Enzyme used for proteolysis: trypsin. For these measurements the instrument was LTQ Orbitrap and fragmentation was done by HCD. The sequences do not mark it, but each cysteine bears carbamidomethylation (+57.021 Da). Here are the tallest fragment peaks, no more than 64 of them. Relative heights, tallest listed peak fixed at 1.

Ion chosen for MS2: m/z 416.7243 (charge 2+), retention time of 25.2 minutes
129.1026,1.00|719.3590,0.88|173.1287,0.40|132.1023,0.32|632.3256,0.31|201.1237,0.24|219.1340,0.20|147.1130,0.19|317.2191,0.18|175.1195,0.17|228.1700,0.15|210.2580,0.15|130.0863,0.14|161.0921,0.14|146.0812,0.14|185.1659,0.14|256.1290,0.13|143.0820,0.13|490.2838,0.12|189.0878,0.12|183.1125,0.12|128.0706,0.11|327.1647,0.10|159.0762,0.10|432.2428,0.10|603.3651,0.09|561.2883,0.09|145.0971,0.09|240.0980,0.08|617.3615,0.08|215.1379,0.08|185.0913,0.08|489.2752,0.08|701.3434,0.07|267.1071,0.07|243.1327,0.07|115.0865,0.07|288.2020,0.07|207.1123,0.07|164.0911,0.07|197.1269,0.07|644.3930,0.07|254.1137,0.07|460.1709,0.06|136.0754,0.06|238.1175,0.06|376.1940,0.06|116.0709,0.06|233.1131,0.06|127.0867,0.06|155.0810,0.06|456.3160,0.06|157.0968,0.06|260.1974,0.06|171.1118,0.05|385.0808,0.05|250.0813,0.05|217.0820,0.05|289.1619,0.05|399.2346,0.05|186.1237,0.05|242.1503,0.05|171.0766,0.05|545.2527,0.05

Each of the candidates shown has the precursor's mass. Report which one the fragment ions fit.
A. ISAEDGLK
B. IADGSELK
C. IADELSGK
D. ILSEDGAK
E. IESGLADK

The answer is A, ISAEDGLK.

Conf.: 0.99
Peak annotations: {"129.1026": "y1-H2O", "719.3590": "y7", "173.1287": "a2", "632.3256": "y6", "201.1237": "b2", "147.1130": "y1", "317.2191": "y3", "130.0863": "y1-NH3", "183.1125": "b2-H2O", "432.2428": "y4", "561.2883": "y5", "701.3434": "y7-H2O", "260.1974": "y2"}